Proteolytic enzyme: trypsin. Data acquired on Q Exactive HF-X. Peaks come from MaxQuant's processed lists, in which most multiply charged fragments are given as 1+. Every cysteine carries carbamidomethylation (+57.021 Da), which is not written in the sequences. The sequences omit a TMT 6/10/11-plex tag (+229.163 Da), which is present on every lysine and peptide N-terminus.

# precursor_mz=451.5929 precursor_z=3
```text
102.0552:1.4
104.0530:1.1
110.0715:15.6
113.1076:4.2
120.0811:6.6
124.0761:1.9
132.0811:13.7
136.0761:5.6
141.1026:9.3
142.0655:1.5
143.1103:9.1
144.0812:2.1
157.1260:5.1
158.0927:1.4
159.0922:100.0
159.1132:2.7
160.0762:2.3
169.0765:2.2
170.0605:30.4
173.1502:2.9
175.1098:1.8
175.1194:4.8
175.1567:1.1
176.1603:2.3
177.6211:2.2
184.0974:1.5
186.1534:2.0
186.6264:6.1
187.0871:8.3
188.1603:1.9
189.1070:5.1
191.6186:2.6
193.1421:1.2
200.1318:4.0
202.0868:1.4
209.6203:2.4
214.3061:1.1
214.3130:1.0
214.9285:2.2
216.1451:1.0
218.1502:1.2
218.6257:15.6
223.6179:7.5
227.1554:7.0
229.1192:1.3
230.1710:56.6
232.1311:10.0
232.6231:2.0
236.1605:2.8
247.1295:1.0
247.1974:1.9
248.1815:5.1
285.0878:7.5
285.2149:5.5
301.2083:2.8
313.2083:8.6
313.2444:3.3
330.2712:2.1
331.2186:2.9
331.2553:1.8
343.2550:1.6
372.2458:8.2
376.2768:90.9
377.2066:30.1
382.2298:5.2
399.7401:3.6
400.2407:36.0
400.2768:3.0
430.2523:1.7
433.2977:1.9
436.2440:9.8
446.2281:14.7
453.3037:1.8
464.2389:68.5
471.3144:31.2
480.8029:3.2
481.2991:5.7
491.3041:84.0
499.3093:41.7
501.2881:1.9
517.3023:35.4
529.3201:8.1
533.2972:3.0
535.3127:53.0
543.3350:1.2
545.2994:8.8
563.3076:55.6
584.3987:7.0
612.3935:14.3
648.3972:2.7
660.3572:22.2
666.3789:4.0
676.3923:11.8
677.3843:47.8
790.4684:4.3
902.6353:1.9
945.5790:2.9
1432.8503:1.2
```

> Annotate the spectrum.
* 376.28 = y1+
* 491.30 = y2+
* 677.38 = y3+
* 790.47 = y4+
* 377.21 = b1+
* 464.24 = b2+
* 563.31 = b3+
* 676.39 = b4+
* 660.36 = y3-NH3+
* 400.24 = b2-CH4SO+
* 446.23 = b2-H2O+
* 499.31 = b3-CH4SO+
* 545.30 = b3-H2O+
* 612.39 = b4-CH4SO+
* 436.24 = a2+
* 535.31 = a3+
* 648.40 = a4+
* 104.05 = imm(M)
* 159.09 = imm(W)
* 230.17 = tag ion

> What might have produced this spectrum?
M[+15.9949]SVIWDK
Certainty: 0.99

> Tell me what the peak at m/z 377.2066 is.
The peak at m/z 377.2066 comes from b1+, that is, the first residue (M), charge 1+.

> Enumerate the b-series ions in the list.
b1, b2, b3 and b4.

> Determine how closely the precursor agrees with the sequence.
The deviation from the calculated m/z of 451.5931 is -0.5 ppm.

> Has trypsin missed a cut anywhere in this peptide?
Count: 0.